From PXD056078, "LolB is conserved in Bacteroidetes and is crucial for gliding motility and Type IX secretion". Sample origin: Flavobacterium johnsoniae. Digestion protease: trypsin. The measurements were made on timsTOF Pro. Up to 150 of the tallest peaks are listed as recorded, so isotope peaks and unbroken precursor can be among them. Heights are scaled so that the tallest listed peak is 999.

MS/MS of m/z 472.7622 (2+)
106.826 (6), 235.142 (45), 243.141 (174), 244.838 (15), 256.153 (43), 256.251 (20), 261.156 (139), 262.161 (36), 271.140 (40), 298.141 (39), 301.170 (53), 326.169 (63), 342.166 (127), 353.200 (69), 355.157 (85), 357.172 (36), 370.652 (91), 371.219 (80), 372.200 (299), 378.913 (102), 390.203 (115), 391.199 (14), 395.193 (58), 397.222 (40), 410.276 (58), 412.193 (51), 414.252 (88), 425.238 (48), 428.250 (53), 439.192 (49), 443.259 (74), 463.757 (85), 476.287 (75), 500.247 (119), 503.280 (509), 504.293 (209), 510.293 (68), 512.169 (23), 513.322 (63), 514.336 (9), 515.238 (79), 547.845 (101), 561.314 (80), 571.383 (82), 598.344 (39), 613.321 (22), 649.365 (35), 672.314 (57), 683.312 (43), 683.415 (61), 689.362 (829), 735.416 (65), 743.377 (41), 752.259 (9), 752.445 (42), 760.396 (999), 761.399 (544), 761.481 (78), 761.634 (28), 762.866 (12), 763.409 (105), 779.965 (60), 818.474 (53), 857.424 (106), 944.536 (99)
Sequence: ALAWLENK
Est. probability: 0.99
Lower-ranked matches: none in contention
Modified residues: none
Bond coverage: 5 of 7
Measured neutral mass: 943.510 Da
Residues whose order the peaks leave open: A1-L2, N7-K8
Fragment assignments: 261.156 y(2), 390.203 y(3), 503.280 y(4), 689.362 y(5), 760.396 y(6), 243.141 y(4)-H2O²⁺, 743.377 y(6)-NH3, 463.757 parent-H2O²⁺, 500.247 AWLE internal, 262.161 y(2) isotope, 761.399 y(6) isotope